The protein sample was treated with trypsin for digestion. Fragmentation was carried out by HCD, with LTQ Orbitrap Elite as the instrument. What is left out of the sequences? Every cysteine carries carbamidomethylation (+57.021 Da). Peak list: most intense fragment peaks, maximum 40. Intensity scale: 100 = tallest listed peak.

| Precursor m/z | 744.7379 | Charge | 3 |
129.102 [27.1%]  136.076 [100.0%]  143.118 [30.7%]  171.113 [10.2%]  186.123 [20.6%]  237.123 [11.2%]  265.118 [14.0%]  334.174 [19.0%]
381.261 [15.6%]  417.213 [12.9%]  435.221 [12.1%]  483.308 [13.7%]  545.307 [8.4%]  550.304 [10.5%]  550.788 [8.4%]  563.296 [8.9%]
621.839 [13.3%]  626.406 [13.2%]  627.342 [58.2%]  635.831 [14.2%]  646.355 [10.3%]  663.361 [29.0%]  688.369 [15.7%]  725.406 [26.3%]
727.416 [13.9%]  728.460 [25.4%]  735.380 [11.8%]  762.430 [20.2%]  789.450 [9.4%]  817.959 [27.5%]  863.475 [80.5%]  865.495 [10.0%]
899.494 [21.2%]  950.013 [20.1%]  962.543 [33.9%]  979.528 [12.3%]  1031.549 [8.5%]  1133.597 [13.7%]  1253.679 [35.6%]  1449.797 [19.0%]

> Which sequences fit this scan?
1. GLYTYGKPVPGHVTVSICRK, high

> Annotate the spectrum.
immonium Y 136.076
y_7 863.475
y_11^2+ 627.342
y_11 1253.679
y_8 962.543
a_2 143.118
y_5 663.361
y_15^2+ 817.959
y_1-H2O 129.102
y_13^2+ 725.406
y_16^2+ 899.494
int. GK 186.123
y_6 762.430
y_17^2+ 950.013
y_13 1449.797
b_3 334.174
b_12^2+ 635.831
int. YT 265.118
b_11 1133.597
b_4-H2O 417.213
b_9 979.528
b_4 435.221
int. YT-CO 237.123
y_9^2+ 550.304
b_2 171.113
y_14^2+ 789.450
y_18^2+ 1031.549

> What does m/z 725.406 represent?
m/z: 725.406 | Ion: y_13^2+ | Description: the last 13 residues (PVPGHVTVSICRK), charge 2+

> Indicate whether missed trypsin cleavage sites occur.
Uncut after R19; total 1.

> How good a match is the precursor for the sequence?
Referenced to the computed m/z of 744.7368, the error is +1.5 ppm.

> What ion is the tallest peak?
Identity of m/z 136.076: immonium Y - the immonium ion of tyrosine.